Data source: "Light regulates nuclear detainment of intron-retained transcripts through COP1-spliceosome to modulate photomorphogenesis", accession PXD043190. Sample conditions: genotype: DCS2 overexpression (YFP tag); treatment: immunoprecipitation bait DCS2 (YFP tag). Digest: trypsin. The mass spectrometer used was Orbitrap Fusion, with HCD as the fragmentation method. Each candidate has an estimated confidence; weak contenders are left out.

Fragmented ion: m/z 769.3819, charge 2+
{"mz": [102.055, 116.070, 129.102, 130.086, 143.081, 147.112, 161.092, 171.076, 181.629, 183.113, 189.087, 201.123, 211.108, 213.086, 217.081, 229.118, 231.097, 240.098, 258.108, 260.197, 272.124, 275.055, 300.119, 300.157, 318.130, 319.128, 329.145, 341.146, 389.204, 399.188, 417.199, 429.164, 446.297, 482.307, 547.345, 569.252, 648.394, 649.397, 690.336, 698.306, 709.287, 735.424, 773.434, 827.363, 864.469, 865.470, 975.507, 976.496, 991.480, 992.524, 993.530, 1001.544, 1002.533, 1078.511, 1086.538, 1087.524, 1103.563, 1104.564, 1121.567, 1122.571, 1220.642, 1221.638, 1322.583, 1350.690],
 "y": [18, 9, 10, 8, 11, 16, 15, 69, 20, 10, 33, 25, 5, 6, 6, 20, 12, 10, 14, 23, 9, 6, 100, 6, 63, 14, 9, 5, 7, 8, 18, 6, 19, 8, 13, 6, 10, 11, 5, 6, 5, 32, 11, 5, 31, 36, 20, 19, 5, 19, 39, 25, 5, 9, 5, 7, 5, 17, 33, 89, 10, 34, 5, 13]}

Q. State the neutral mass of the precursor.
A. Using (m/z − 1.00728) × 2, the mass is 1536.749 Da.

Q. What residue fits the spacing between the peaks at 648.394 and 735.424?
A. The gap comes to 87.030. The residue that fits is serine (S), residue mass 87.032.

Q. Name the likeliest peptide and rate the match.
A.
  STEVEQESTTSVLK: very high, 99%

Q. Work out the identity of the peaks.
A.
- y1, 147.112
- y2, 260.197
- y4, 446.297
- y5, 547.345
- y6, 648.394
- y7, 735.424
- y8, 864.469
- y9, 992.524
- y10, 1121.567
- y11, 1220.642
- b2, 189.087
- b3, 318.130
- b4, 417.199
- y1-H2O, 129.102
- y1-NH3, 130.086
- y9-NH3, 975.507
- y10-H2O, 1103.563
- b2-H2O, 171.076
- b3-H2O, 300.119
- b4-H2O, 399.188
- a2, 161.092
- a4, 389.204
- internal EV-CO, 201.123
- internal EV-H2O, 211.108
- internal TE-H2O, 213.086
- internal ES, 217.081
- internal EV, 229.118
- internal TE, 231.097
- internal EQ-H2O, 240.098
- internal EQ, 258.108
- Imm-E, 102.055

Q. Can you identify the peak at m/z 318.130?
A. m/z 318.130, ion b3, the first 3 residues (STE), charge 1+.

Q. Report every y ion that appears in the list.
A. y1, y2, y4, y5, y6, y7, y8, y9, y10 and y11.